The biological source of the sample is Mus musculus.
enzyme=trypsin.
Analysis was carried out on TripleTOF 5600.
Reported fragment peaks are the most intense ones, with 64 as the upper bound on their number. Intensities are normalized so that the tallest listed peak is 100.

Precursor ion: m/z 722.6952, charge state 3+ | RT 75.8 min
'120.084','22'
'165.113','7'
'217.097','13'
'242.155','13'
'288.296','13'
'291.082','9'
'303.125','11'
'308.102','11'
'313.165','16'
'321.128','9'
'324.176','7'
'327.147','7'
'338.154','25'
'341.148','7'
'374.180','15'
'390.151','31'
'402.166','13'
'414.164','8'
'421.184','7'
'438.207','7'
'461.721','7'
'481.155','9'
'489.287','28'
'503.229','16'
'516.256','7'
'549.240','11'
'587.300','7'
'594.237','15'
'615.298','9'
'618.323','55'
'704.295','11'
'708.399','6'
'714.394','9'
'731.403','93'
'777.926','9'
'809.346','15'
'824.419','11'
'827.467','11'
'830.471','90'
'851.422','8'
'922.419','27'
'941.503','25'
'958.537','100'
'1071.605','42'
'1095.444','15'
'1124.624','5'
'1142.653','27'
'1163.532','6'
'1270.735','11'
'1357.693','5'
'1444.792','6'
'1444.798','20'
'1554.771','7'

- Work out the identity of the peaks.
  321.128 b2, 481.155 b3, 489.287 y4, 594.237 b4, 618.323 y5, 704.295 b5-H2O, 731.403 y6, 777.926 y14-H2O²⁺, 809.346 b6, 830.471 y7, 941.503 y8-NH3, 958.537 y8, 1071.605 y9, 1095.444 b9, 1124.624 y10-H2O, 1142.653 y10, 1270.735 y11, 1444.792 y13

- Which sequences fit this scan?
    [+42.0106]-MFC[+57.0215]LQSSQALQVLENSLR: 99%

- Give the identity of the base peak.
  m/z 958.537 is identified as y8, representing the last 8 residues (QVLENSLR), charge 1+.

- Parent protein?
  Glycine N-acyltransferase-like protein Keg1 (Keg1, Q9DCY0), residues 1 to 18.

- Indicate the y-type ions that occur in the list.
  y4, y5, y6, y7, y8, y9, y10, y11 and y13.

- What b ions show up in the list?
  b2, b3, b4, b6 and b9.